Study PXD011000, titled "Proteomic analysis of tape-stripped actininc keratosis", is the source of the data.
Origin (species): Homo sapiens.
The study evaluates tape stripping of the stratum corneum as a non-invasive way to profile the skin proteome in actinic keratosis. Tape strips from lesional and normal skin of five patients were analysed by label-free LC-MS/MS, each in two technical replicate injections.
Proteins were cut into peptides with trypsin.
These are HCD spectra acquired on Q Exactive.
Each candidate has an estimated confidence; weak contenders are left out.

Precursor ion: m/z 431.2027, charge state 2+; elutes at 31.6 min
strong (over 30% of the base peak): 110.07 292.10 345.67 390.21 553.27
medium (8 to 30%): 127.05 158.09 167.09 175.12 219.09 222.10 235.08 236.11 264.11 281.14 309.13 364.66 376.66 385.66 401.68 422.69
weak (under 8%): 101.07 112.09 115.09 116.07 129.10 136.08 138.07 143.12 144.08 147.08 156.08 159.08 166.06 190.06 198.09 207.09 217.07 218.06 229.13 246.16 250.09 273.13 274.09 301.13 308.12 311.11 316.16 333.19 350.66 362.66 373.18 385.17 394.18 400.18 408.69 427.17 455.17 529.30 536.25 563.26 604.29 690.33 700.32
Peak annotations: 175.12 (y1 +R); 246.16 (y2 +A); 333.19 (y3 +S); 390.21 (y4 +G); 553.27 (y5 +Y); 690.33 (y6 +H); 345.67 (y6²⁺); 309.13 (b2 +[+57.0215]-NH); 158.09 (y1-NH3); 229.13 (y2-NH3); 316.16 (y3-NH3); 373.18 (y4-NH3); 536.25 (y5-NH3); 292.10 (b2-NH3); 455.17 (b3-NH3); 144.08 (a1); 281.14 (a2); 422.69 (precursor-NH3²⁺); 159.08 (internal-SA); 273.13 (internal-HY-CO); 301.13 (internal-HY); 308.12 (internal-YGS); 110.07 (imm H); 112.09 (imm R-NH3); 136.08 (imm Y)
Proposed sequence: [+57.0215]-NHYGSAR (fairly high)
Chemical formula: C35H52N14O12; Mass error: +2.2 ppm; Bond coverage: 6 of 6; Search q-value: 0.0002; Source protein: Filaggrin (FLG, P20930); Observed mass: 860.391 Da